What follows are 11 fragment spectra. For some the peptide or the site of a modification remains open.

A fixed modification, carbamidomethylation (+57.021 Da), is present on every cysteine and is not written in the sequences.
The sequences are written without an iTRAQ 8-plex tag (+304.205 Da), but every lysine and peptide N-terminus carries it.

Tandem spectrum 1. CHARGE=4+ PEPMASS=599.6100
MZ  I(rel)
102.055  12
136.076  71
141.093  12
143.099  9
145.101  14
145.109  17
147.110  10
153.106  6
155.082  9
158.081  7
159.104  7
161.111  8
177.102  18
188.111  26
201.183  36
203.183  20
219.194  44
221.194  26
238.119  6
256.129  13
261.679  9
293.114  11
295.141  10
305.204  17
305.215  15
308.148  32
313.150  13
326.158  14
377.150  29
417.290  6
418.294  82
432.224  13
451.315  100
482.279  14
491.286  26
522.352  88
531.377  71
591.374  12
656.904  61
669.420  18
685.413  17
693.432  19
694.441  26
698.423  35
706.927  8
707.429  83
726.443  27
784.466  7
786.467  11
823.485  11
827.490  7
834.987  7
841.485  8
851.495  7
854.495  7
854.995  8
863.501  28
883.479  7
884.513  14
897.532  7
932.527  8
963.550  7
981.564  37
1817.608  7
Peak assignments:
- y1, 451.315
- y2, 522.352
- y2^2+, 261.679
- y3, 669.420
- y4, 726.443
- y5, 827.490
- y6, 884.513
- y7, 981.564
- y7^2+, 491.286
- y10^2+, 786.467
- y12^2+, 932.527
- b1, 418.294
- b2, 531.377
- b3, 694.441
- b4, 823.485
- b6^2+, 656.904
- b7^2+, 707.429
- b9^2+, 784.466
- b10^2+, 834.987
- b11^2+, 863.501
- y7-18, 963.550
- y7-18^2+, 482.279
- b7-18^2+, 698.423
- b11-18^2+, 854.495
- b11-17^2+, 854.995
- internal PG, 155.082
- internal TPG-18, 238.119
- internal TPG, 256.129
- internal YE, 293.114
- internal PGTG, 313.150
- internal GKT, 591.374
- imm E, 102.055
- imm Y, 136.076
- intact tag, 305.215
Proposed sequence: IIYEGKTPGTGFAK as its M+1 isotope (confidence 0.99)
Bonds covered: 12 of 13
Neutral mass: 2394.411 Da (M+1 peak)

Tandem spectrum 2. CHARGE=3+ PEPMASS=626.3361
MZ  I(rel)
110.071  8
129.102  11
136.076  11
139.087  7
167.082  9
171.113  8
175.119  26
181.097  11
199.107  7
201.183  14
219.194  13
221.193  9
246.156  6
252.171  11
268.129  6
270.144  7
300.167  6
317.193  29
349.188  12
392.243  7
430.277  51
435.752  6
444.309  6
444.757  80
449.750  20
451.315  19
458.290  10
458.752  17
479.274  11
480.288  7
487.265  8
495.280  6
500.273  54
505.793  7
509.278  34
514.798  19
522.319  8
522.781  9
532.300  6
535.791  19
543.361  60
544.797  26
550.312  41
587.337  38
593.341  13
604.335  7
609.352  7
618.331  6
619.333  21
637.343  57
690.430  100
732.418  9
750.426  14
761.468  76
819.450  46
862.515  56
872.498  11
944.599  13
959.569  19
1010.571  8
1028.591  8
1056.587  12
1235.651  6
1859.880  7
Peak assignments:
- y1, 175.119
- y2, 246.156
- y3, 317.193
- y4, 430.277
- y5, 543.361
- y6, 690.430
- y7, 761.468
- y8, 862.515
- y9, 959.569
- y9^2+, 480.288
- b1, 392.243
- b2, 479.274
- b3, 550.312
- b4, 637.343
- b5, 750.426
- y3-17, 300.167
- y10-98, 1028.591
- y10-98^2+, 514.798
- b3-18, 532.300
- b4-18, 619.333
- b5-18, 732.418
- b6-98, 819.450
- b10-98, 1235.651
- a3, 522.319
- a4, 609.352
- precursor-98^3+, 593.341
- internal PT-28, 171.113
- internal PT-18, 181.097
- internal PT, 199.107
- internal PTA, 270.144
Proposed sequence: SSASLS(ph)PTAFLLAAR as its M+1 isotope (confidence 0.99)
Bonds covered: 14 of 14
Neutral mass: 1875.986 Da (M+1 peak)

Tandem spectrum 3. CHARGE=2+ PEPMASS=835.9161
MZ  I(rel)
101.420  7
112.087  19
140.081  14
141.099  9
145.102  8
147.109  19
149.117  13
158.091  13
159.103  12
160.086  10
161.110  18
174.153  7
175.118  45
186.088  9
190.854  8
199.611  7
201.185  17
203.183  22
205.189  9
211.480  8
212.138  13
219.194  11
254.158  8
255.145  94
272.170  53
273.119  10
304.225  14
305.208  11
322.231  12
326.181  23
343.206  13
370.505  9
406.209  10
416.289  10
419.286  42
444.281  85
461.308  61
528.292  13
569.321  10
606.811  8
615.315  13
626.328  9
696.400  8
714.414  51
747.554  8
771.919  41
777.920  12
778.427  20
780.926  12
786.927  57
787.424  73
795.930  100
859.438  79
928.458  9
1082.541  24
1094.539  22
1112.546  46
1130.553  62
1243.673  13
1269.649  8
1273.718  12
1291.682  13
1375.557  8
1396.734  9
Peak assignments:
- y1, 175.118
- y2, 272.170
- y3, 343.206
- y5, 528.292
- y6, 615.315
- y8, 859.438
- b1, 461.308
- y1-17, 158.091
- y2-18, 254.158
- y2-17, 255.145
- y3-17, 326.181
- y9-98, 928.458
- y11-98, 1112.546
- b4-98, 714.414
- precursor-98^2+, 786.927
- internal SGQ, 273.119
- imm R-17, 112.087
- intact tag, 305.208
- precursor-98^2+ 13C, 787.424
Proposed sequence: RPSS(ph)PFSGQAPR (confidence 0.95)
Bonds covered: 7 of 11
Neutral mass: 1669.818 Da

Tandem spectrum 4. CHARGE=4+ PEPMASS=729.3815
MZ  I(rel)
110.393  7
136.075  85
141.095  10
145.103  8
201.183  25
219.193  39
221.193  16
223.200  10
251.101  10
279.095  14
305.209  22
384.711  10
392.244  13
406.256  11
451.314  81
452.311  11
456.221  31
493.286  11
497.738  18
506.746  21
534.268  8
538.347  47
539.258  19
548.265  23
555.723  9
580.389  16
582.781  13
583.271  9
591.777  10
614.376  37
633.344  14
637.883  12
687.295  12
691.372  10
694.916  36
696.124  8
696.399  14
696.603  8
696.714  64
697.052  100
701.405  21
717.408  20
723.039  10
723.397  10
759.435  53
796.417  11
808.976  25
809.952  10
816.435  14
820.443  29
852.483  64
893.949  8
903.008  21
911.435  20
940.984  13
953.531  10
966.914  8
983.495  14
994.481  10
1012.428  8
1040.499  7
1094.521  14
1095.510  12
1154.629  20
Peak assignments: no ion series assigned
Proposed sequence: no peptide assigned
Neutral mass: 2913.497 Da

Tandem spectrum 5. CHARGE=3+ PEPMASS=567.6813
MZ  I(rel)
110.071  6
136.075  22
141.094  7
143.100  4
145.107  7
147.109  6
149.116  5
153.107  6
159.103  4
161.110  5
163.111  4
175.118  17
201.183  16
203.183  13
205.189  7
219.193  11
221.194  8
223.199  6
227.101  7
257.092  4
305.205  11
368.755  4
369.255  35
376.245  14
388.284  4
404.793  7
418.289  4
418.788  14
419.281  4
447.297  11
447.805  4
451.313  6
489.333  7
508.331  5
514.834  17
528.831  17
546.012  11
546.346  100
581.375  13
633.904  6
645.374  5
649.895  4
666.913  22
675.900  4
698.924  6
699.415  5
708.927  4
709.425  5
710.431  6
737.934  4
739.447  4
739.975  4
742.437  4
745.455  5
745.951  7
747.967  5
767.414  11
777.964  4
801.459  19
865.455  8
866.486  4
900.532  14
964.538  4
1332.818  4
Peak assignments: no ion series assigned
Proposed sequence: unidentified
Neutral mass: 1700.022 Da

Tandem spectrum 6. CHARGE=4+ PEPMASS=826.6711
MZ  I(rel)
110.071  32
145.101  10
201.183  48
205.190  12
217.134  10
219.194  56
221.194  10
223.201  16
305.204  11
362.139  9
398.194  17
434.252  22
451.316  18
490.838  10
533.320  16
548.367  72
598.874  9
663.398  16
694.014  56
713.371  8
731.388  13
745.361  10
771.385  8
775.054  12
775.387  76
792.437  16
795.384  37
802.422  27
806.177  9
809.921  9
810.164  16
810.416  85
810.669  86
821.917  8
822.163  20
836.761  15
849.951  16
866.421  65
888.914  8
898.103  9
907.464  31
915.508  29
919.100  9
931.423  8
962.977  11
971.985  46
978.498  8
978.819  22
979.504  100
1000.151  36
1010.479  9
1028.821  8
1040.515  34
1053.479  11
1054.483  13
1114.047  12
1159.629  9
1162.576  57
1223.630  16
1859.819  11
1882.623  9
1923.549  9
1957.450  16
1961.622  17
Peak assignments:
- y1, 451.316
- y2, 548.367
- y3^2+, 490.838
- y5^2+, 598.874
- y6^2+, 663.398
- y8^2+, 792.437
- y9^2+, 849.951
- y10^2+, 907.464
- y11^2+, 971.985
- y12^2+, 1040.515
- y12^3+, 694.014
- y13^2+, 1114.047
- y14^2+, 1162.576
- y14^3+, 775.387
- y16^3+, 836.761
- b1, 434.252
- b2, 533.320
- b4, 795.384
- b5, 866.421
- b6, 979.504
- b8, 1223.630
- b10^2+, 745.361
- b18^3+, 919.100
- y11-18^2+, 962.977
- b4-64, 731.388
- b5-64, 802.422
- b6-64, 915.508
- b8-64, 1159.629
- precursor-64^4+, 810.416
- precursor-18^4+, 821.917
- precursor-17^4+, 822.163
- internal VM(ox)D, 362.139
- imm H, 110.071
- precursor-64^4+ 13C, 810.669
Proposed sequence: EVM(ox)DALPFHEDDEEESEKPK as its M+1 isotope (confidence 0.99)
Bonds covered: 16 of 19
Neutral mass: 3302.655 Da (M+1 peak)

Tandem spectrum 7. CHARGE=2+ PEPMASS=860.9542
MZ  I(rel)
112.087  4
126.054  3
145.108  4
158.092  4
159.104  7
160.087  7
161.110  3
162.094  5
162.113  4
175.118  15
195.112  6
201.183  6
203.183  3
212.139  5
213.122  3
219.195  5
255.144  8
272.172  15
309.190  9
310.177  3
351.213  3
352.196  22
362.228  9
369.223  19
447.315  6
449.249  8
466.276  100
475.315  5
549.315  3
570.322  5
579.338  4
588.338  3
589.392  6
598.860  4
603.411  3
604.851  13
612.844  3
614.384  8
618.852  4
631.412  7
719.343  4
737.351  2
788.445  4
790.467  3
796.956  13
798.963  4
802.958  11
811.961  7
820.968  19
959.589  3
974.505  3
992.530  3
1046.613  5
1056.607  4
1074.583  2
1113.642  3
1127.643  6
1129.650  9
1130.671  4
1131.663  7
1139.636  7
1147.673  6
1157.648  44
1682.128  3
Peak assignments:
- y1, 175.118
- y2, 272.172
- y3, 369.223
- y4, 466.276
- b1, 362.228
- b2, 475.315
- b3, 631.412
- y1-17, 158.092
- y2-17, 255.144
- y3-18, 351.213
- y3-17, 352.196
- y4-17, 449.249
- y5-98, 549.315
- y10-98, 992.530
- b3-17, 614.384
- b8-18, 1056.607
- b9-98, 1157.648
- b9-98^2+, 579.338
- a2, 447.315
- a3, 603.411
- precursor-98^2+, 811.961
- internal PP, 195.112
- imm R-17, 112.087
Proposed sequence: GLRPASTST(ph)PPPR (confidence 0.95)
Bonds covered: 7 of 12
Neutral mass: 1719.894 Da

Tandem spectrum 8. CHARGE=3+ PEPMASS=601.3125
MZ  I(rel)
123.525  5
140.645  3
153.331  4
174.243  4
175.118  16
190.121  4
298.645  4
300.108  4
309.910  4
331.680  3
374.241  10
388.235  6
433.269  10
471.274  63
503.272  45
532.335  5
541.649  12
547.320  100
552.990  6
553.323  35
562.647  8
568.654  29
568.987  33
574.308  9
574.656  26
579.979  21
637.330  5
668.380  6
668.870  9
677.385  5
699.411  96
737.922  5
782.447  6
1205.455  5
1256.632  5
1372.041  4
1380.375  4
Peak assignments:
- y1, 175.118
- y6, 699.411
- b1, 433.269
- b2, 532.335
- b4^2+, 388.235
- y7-98, 782.447
- b6-98^2+, 503.272
- precursor-98^3+, 568.654
- precursor-64^3+, 579.979
- precursor-98^3+ 13C, 568.987
Proposed sequence: QVSRM(ox)T(ph)PVTVQR (confidence 0.95)
Bonds covered: 5 of 11
Neutral mass: 1800.916 Da

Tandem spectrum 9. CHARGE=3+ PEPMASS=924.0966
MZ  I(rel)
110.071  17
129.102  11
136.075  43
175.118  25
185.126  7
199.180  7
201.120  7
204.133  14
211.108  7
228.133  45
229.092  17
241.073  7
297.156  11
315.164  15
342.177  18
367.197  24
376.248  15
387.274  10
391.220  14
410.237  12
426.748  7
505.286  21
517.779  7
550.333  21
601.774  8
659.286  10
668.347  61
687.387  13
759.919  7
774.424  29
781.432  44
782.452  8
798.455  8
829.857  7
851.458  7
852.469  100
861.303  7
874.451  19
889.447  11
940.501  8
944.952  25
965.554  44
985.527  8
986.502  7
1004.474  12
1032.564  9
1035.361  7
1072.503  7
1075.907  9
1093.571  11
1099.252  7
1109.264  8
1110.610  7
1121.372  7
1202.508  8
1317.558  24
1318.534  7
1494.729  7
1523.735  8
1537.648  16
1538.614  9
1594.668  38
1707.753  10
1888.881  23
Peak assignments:
- y1, 175.118
- y3, 387.274
- y4, 550.333
- y5, 687.387
- y6, 774.424
- y7, 889.447
- y8, 1004.474
- b1, 376.248
- b2, 505.286
- b3, 668.347
- b4, 781.432
- b5, 852.469
- b6, 965.554
- y10-98^2+, 601.774
- y11-98, 1317.558
- y11-98^2+, 659.286
- y13-98, 1537.648
- y14-98, 1594.668
- y15-98, 1707.753
- internal IA, 185.126
- internal LGG, 228.133
- imm H, 110.071
- imm Y, 136.075
Proposed sequence: AEYIALLGGYDS(ph)EDDSHYVIR (confidence 0.99)
Bonds covered: 13 of 20
Neutral mass: 2769.268 Da

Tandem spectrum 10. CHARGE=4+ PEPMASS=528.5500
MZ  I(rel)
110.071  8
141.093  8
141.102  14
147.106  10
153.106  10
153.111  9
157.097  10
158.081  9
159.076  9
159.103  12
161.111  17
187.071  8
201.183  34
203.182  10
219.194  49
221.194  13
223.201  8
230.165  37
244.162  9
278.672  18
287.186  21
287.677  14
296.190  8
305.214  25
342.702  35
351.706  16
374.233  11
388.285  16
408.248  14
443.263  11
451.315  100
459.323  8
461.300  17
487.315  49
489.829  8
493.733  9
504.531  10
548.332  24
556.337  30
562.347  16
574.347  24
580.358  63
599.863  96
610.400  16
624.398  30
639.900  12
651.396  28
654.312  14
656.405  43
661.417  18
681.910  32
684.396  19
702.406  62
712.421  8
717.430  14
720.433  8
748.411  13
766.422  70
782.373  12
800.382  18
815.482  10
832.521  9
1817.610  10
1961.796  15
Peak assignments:
- y1, 451.315
- y2, 580.358
- y3, 651.396
- y4, 766.422
- y5^2+, 599.863
- y6^2+, 656.405
- y7^2+, 720.433
- b4, 800.382
- y2-18, 562.347
- y4-18, 748.411
- b2-98, 487.315
- b3-98, 574.347
- b3-18, 654.312
- b4-98, 702.406
- b4-18, 782.373
- b5-98, 815.482
- b6-98^2+, 624.398
- b7-98^2+, 681.910
- b8-98^2+, 717.430
- internal DA-28, 159.076
- internal DA, 187.071
- internal KD, 548.332
- internal LKD, 661.417
- intact tag, 305.214
Proposed sequence: S(ph)LSQLKDAEK (confidence 0.99)
Bonds covered: 7 of 9
Neutral mass: 2110.171 Da

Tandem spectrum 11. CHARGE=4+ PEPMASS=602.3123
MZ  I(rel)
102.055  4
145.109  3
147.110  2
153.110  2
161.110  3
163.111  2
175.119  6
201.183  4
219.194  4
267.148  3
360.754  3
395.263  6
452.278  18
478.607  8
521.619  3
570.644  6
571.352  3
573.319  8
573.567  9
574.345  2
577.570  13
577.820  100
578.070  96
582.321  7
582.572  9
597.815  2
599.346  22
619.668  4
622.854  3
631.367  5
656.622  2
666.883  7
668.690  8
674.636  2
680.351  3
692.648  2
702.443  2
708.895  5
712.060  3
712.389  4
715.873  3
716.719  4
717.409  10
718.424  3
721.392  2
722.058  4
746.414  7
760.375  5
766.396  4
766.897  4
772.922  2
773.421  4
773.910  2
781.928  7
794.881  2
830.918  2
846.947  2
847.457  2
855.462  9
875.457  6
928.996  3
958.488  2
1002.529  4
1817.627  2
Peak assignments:
- y1, 175.119
- y3^2+, 360.754
- y5, 1002.529
- y8^2+, 680.351
- y9^2+, 715.873
- y10^2+, 766.396
- y11^2+, 830.918
- b1, 452.278
- b2, 599.346
- b3, 746.414
- b4, 875.457
- b10^2+, 760.375
- y4-98^2+, 395.263
- y7-98^2+, 574.345
- y8-98^2+, 631.367
- y9-98^2+, 666.883
- y10-98^2+, 717.409
- y11-98^2+, 781.928
- y12-98^2+, 855.462
- y13-98^2+, 928.996
- b5-18, 958.488
- b11-98^2+, 794.881
- a2, 571.352
- a3, 718.424
- a4, 847.457
- precursor-98^4+, 577.820
- precursor-18^4+, 597.815
- imm E, 102.055
- precursor-98^4+ 13C, 578.070
- y10^2+ 13C, 766.897
Proposed sequence: FFFETANSRDS(ph)LKR (confidence 0.95)
Bonds covered: 10 of 13
Neutral mass: 2405.220 Da

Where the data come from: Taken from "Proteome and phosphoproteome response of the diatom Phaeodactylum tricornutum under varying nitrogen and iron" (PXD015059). The sample was obtained from Phaeodactylum tricornutum. MS instrument: LTQ Orbitrap Velos.